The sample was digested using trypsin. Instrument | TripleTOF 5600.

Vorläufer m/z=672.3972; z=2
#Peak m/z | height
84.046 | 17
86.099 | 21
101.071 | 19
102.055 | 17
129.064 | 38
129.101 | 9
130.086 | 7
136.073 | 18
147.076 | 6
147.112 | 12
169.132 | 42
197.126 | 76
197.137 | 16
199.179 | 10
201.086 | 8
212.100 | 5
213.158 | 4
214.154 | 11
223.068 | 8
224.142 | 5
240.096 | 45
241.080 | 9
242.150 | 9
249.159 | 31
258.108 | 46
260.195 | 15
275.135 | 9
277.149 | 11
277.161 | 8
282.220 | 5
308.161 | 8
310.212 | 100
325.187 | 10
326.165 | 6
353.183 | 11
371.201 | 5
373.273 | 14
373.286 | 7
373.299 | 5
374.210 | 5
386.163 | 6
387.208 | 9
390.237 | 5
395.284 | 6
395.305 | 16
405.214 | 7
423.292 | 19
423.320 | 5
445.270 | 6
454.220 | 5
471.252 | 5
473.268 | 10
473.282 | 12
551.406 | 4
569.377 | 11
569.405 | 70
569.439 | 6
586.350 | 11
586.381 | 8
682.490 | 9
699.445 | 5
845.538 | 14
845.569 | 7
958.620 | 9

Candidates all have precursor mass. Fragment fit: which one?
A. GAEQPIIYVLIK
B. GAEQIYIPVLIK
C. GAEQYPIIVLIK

B, i.e. GAEQIYIPVLIK.

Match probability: 99%
Marked peaks: 86.099 [immonium L/I], 101.071 [a2+], 102.055 [immonium E], 129.064 [b2+], 129.101 [y1-H2O+], 130.086 [y1-NH3+], 136.073 [immonium Y], 147.112 [y1+], 240.096 [b3-H2O+], 258.108 [b3+], 260.195 [y2+], 310.212 [internal IPV], 373.286 [y3+], 386.163 [b4+], 390.237 [internal IYI], 405.214 [internal QIY], 423.292 [internal IPVL], 569.405 [y5+], 682.490 [y6+], 845.538 [y7+], 958.620 [y8+]